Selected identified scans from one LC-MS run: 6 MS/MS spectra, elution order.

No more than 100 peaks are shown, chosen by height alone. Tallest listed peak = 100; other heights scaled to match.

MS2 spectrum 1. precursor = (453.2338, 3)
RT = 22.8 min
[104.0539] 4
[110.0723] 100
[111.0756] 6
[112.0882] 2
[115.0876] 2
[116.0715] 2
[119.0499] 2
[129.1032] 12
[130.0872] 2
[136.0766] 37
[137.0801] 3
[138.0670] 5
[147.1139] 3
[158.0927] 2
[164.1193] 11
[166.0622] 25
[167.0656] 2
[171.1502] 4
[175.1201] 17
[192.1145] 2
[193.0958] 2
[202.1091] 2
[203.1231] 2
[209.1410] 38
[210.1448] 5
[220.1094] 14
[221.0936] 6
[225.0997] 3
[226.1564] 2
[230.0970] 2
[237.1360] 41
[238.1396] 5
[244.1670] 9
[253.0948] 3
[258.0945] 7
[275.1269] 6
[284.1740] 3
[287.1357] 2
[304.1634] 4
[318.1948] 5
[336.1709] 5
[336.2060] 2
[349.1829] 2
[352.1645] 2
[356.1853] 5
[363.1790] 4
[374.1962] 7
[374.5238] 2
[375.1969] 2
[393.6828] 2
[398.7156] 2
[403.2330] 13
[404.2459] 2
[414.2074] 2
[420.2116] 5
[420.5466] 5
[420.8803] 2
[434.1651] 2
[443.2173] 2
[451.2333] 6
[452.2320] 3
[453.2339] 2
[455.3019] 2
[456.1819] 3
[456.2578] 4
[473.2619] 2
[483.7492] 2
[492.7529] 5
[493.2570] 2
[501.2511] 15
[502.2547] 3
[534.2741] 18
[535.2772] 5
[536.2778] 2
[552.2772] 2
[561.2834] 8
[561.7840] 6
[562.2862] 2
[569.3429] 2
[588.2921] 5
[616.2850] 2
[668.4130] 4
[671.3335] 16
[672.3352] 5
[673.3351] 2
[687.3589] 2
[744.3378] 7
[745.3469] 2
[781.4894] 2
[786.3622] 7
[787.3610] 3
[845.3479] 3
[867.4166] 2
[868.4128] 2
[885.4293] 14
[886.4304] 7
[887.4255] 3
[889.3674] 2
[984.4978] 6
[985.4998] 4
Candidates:
- VHHVVDHMVER 0.99
Chemical formula: C58H92N20O16S | Bonds covered: 10 of 10 | Protein: D-lactate dehydrogenase (cytochrome) (DLD1, A0A1D8PGR9) | Protein positions: 494-504 | Stretches of unproven order: none
Fragment matches:
immonium H	110.0723
b2	237.1360
a2	209.1410
y4	534.2741
y1	175.1201
y5	671.3335
y7	885.4293
y3	403.2330
y9^2	561.2834
y7 13C	886.4304
b3	374.1962
y6	786.3622
y9^2 13C	561.7840
y8	984.4978
internal-HH	275.1269
immonium H 13C	111.0756
internal-HVVD	451.2333
y10^3	420.2116
y5 13C	672.3352
y8^2	492.7529
a2 13C	210.1448
b3-H2O	356.1853
y4 13C	535.2772
b2 13C	238.1396
y10^3 13C	420.5466
y5^2	336.1709
y2	304.1634
y8 13C	985.4998
immonium M	104.0539
internal-DH	253.0948
internal-DH-CO	225.0997
y6 13C	787.3610
b6	687.3589
internal-VDH	352.1645
y2-NH3	287.1357
y9^2 13C2	562.2862
y6^2	393.6828
b4	473.2619
y9^3	374.5238
y5 13C2	673.3351
y7^2	443.2173
y8^2 13C	493.2570
immonium R-NH3	112.0882
y4 13C2	536.2778
y1-NH3	158.0927
precursor^3	453.2339
y10^3 13C2	420.8803
y7-H2O	867.4166
internal-HVV	336.2060
b3 13C	375.1969
y7-H2O 13C	868.4128
y9-H2O^2	552.2772
y8-H2O^2	483.7492

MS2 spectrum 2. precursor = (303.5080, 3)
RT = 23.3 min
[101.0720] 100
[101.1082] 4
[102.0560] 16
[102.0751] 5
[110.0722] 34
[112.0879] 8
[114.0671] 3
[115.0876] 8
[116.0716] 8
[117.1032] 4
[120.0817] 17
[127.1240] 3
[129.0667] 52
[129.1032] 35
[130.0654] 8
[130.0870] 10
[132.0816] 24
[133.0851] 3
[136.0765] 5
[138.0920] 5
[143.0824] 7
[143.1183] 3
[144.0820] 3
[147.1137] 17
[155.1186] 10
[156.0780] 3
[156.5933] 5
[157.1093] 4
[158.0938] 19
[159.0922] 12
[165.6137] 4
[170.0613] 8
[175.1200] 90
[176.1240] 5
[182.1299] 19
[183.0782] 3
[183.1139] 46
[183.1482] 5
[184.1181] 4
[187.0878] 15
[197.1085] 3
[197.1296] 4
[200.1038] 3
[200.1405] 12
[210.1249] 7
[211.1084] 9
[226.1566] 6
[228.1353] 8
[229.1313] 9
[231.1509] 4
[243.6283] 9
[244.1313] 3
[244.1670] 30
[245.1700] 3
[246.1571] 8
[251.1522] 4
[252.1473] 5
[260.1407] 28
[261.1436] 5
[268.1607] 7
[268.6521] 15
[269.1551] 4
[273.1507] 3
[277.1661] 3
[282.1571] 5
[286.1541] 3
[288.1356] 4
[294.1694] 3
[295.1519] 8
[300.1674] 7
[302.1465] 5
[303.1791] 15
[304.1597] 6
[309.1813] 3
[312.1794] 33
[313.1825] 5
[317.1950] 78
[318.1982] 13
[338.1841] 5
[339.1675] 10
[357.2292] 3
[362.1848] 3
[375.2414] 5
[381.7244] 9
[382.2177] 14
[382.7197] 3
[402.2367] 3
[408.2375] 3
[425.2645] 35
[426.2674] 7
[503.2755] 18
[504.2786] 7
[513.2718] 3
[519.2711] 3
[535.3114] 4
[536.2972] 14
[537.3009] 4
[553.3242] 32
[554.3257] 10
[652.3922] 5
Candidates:
- GAQVQLHR 0.99
Chemical formula: C38H65N15O11 | Bonds covered: 6 of 7 | Protein: Uncharacterized protein (CAALFM_CR02880WA, Q5A1Z7) | Protein positions: 92-99 | Stretches of unproven order: G1-A2
Fragment matches:
a2	101.0720
y1	175.1200
b2	129.0667
y3	425.2645
immonium H	110.0722
y2	312.1794
y4	553.3242
y1-NH3	158.0938
y4-NH3^2	268.6521
y4-NH3	536.2972
y6-NH3^2	382.2177
internal-QV-CO	200.1405
b4-NH3	339.1675
y4 13C	554.3257
a3	229.1313
immonium R-NH3	112.0879
y2-NH3	295.1519
internal-QV	228.1353
y3 13C	426.2674
b4-H2O	338.1841
y1 13C	176.1240
a2 13C	102.0751
y5	652.3922
y2^2	156.5933
y2 13C	313.1825
y4-NH3 13C	537.3009
y4-NH3^2 13C	269.1551
internal-LH	251.1522
y4-H2O	535.3114
y1-H2O	157.1093
internal-AQ	200.1038
y2-H2O	294.1694
y4^2	277.1661
y6-NH3^2 13C	382.7197
y3-NH3	408.2375

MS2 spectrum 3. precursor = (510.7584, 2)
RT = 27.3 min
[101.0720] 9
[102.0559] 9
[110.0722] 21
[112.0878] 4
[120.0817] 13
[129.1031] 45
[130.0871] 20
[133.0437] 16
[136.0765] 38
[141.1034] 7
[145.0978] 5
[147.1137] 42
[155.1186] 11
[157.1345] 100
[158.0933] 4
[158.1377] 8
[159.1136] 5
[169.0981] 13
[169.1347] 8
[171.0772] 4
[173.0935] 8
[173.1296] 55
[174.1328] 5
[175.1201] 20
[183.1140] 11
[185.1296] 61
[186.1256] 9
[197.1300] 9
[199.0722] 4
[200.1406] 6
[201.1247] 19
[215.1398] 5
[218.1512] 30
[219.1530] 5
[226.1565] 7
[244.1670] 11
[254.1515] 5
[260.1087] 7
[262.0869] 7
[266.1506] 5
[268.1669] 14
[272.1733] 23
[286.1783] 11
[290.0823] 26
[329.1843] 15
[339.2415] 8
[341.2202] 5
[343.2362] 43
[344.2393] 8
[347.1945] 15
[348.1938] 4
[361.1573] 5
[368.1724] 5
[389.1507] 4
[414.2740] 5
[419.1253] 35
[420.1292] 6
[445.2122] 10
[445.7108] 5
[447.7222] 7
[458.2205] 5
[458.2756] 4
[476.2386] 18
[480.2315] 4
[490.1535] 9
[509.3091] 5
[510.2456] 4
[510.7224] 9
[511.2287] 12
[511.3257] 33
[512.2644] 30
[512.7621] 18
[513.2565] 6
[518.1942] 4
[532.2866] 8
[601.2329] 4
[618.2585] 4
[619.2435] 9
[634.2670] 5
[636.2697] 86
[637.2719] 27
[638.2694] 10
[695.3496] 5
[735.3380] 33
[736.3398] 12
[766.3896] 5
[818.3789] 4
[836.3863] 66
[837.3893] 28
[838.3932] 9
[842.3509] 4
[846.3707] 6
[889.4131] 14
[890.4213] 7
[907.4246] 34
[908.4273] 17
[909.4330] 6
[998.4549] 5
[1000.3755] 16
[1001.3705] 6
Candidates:
- LATVC(+57.02)EEAK 0.99
Chemical formula: C42H73N11O16S | Bonds covered: 8 of 8 | Protein: Lipoyl synthase, mitochondrial (LAB5, P0CH67) | Protein positions: 103-111 | Stretches of unproven order: none
Fragment matches:
a2	157.1345
y5	636.2697
y7	836.3863
b2	185.1296
y1-H2O	129.1031
y1	147.1137
internal-C(+57.02)EE	419.1253
y8	907.4246
y6	735.3380
y2	218.1512
y7 13C	837.3893
y5 13C	637.2719
internal-C(+57.02)E	290.0823
y1-NH3	130.0871
y2-NH3	201.1247
y4	476.2386
y8 13C	908.4273
immonium C(cam)	133.0437
y3	347.1945
y3-H2O	329.1843
b3-H2O	268.1669
y8-H2O	889.4131
y6 13C	736.3398
b3	286.1783
y8-H2O^2	445.2122
y5 13C2	638.2694
y5-NH3	619.2435
y7 13C2	838.3932
immonium E	102.0559
internal-AT	173.0935
a2 13C	158.1377
y8-H2O 13C	890.4213
internal-C(+57.02)E-CO	262.0869
internal-VC(+57.02)	260.1087
internal-C(+57.02)EE 13C	420.1292
y8 13C2	909.4330
y2-H2O	200.1406
y2 13C	219.1530
internal-TVC(+57.02)	361.1573
internal-AT-CO	145.0978
y6^2	368.1724
y8-H2O^2 13C	445.7108
y5-H2O	618.2585
y7-H2O	818.3789
internal-VC(+57.02)EE	518.1942
internal-VC(+57.02)E	389.1507

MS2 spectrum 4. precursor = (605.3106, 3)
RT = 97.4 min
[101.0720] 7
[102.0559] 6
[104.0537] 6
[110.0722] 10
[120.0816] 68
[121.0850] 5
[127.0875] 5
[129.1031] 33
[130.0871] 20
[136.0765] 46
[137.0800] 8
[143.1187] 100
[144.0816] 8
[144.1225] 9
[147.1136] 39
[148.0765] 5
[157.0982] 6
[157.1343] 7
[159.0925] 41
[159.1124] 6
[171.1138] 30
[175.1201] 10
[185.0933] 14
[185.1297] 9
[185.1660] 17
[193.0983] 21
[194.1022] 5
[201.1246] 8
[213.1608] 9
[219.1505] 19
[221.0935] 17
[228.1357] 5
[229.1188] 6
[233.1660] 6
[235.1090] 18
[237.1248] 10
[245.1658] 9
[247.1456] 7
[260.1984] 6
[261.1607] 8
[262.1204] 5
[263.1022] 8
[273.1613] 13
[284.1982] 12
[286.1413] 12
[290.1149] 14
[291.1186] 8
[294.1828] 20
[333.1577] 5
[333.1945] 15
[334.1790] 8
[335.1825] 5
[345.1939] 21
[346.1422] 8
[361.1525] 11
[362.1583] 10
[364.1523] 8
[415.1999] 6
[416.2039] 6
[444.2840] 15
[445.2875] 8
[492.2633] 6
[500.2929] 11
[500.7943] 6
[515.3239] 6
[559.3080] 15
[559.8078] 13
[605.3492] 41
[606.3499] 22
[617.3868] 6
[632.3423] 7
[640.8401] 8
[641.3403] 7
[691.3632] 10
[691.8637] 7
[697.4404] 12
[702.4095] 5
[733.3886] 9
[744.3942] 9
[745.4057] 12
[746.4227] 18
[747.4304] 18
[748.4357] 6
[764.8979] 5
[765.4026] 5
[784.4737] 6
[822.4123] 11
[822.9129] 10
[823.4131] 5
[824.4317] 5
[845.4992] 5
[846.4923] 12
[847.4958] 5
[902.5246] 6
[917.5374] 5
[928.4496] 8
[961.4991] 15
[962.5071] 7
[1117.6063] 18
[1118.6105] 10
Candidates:
- GIDFTYPSRPESGIFK 0.90
Chemical formula: C84H124N20O25 | Bonds covered: 7 of 15 | Stretches of unproven order: G1-I2, P7-I14
Fragment matches:
a2	143.1187
immonium F	120.0816
immonium Y	136.0765
y1	147.1136
y1-H2O	129.1031
b2	171.1138
y2	294.1828
y1-NH3	130.0871
y10	1117.6063
y10^2	559.3080
y10^2 13C	559.8078
b3	286.1413
y14^2	822.4123
y14^2 13C	822.9129
y12^2	691.3632
y10 13C	1118.6105
a2 13C	144.1225
y11^2	640.8401
immonium Y 13C	137.0800
internal-DFT	364.1523
internal-DFT-H2O	346.1422
y11^2 13C	641.3403
y12^2 13C	691.8637
b4-H2O	415.1999
immonium E	102.0559
immonium F 13C	121.0850
y13^2 13C	765.4026
y13^2	764.8979
y14^2 13C2	823.4131

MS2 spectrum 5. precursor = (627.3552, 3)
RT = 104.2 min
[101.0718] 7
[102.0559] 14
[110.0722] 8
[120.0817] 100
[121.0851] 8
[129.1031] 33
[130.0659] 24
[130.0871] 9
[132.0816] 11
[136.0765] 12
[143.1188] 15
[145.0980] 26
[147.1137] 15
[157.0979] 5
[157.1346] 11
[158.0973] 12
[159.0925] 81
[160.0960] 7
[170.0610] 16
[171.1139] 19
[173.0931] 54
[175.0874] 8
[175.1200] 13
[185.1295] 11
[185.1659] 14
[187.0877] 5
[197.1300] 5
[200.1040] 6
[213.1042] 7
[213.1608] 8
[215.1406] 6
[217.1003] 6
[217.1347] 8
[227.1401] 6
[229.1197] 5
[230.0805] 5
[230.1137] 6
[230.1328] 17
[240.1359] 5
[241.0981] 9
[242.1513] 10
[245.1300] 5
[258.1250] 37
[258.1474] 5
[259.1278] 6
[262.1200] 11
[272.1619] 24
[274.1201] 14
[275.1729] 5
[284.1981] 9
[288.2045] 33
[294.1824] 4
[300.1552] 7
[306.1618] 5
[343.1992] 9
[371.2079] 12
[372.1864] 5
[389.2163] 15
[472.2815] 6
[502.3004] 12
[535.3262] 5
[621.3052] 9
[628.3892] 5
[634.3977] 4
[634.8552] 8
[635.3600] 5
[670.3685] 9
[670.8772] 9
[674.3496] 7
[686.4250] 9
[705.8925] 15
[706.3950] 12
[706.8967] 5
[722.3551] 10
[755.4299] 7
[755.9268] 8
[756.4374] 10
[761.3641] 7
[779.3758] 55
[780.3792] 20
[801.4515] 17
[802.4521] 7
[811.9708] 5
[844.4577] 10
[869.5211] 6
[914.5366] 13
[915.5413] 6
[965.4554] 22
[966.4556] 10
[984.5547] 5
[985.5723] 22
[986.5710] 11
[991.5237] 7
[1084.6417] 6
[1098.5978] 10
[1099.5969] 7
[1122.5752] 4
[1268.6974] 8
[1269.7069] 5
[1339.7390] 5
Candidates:
- WALVAAGLNDIQRPVEK 0.99
Chemical formula: C85H138N24O24 | Bonds covered: 11 of 16 | Protein: Mitochondrial pyruvate carrier (CAALFM_CR08610WA, Q5A328) | Protein positions: 33-49 | Stretches of unproven order: W1-A2, G7-L8, Q12-R13, P14-E16
Fragment matches:
immonium W	159.0925
b2	258.1250
y1-H2O	129.1031
y2-NH3^2	130.0659
a2	230.1328
y13^2	705.8925
y1	147.1137
immonium E	102.0559
y13^2 13C	706.3950
b3	371.2079
y9	1098.5978
y6	756.4374
internal-VAA	242.1513
y1-NH3	130.0871
internal-ALV	284.1981
y12^2	670.3685
y11^2	634.8552
y14^2 13C	755.9268
y11	1268.6974
y9 13C	1099.5969
y14^2	755.4299
immonium Q	101.0718
immonium W 13C	160.0960
y7	869.5211
internal-AAG	200.1040
y4	472.2815
b2 13C	259.1278
y2-H2O	258.1474
y13^2 13C2	706.8967
y8	984.5547
y11 13C	1269.7069
y11^2 13C	635.3600
y12	1339.7390
y15^2	811.9708

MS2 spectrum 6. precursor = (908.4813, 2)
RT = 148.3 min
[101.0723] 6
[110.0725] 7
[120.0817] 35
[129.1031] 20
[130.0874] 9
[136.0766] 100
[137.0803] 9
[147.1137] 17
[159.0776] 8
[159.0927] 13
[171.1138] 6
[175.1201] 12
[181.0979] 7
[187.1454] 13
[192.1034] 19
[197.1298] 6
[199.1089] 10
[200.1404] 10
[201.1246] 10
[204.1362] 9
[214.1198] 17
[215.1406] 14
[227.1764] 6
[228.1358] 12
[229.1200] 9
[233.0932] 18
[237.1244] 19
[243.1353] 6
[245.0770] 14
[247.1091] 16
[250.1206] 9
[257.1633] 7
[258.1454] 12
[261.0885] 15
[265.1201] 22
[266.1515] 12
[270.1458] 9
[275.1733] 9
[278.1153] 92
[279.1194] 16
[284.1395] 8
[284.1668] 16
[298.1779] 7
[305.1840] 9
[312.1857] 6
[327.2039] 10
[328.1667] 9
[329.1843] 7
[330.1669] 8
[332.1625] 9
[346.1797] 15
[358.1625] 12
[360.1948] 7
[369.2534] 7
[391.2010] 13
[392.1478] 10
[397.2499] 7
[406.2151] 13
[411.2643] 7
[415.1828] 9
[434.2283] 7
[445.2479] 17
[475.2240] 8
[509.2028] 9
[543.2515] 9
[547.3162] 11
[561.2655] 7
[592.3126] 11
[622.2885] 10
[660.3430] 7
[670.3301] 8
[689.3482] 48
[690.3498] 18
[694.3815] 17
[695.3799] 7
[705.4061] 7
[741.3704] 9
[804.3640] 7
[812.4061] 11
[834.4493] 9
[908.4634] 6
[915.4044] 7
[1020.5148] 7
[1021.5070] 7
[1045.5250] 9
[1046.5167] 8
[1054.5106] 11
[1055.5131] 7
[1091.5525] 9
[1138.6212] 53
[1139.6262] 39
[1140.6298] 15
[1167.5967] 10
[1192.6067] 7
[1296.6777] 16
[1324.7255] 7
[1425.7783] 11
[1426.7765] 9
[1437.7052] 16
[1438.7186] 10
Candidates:
- YNITSVPTFVFLETGK 0.99
Chemical formula: C86H130N18O25 | Bonds covered: 10 of 15 | Protein: Thioredoxin-like protein 1 (CAALFM_C101300WA, Q5A915) | Protein positions: 68-83 | Stretches of unproven order: Y1-N2, S5-V6, P7-V10
Fragment matches:
immonium Y	136.0766
b2	278.1153
y10	1138.6212
y10 13C	1139.6262
immonium F	120.0817
y1-H2O	129.1031
y1	147.1137
internal-VPTF	445.2479
y6	694.3815
b2 13C	279.1194
b2-NH3	261.0885
internal-PTF	346.1797
y10 13C2	1140.6298
b3	391.2010
y5	547.3162
y13	1425.7783
internal-PTFVF	592.3126
y3	305.1840
y2	204.1362
a2	250.1206
y1-NH3	130.0874
immonium Y 13C	137.0803
y13 13C	1426.7765
internal-PTF-H2O	328.1667
b4-NH3	475.2240
internal-NIT	329.1843
internal-VPT	298.1779
y12	1324.7255
b6-H2O	660.3430
b5-H2O	561.2655
internal-PTFVFL	705.4061
y4	434.2283
y6 13C	695.3799
Looks chimeric with: TGVDASLIEDVAIGNVLNQAAGATEHR (3+), giving b2 159.0776, y1 175.1201, b3 258.1454, y6 670.3301, y7 741.3704, y8 812.4061, y10 1054.5106, y11 1167.5967

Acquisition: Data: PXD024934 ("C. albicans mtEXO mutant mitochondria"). The sample was sourced from Candida albicans. The study examines how loss of the main mitochondrial RNA-degrading complex (mtEXO) changes the mitochondrial proteome of Candida albicans. Proteins from mitochondria isolated from mutant and control strains were compared by LC-MS/MS. Recorded for this sample: material: isolated mitochondria; extract: FASP trypsin digest. Enzyme: trypsin. The measurements used LTQ Orbitrap Elite as the mass spectrometer and HCD for fragmentation.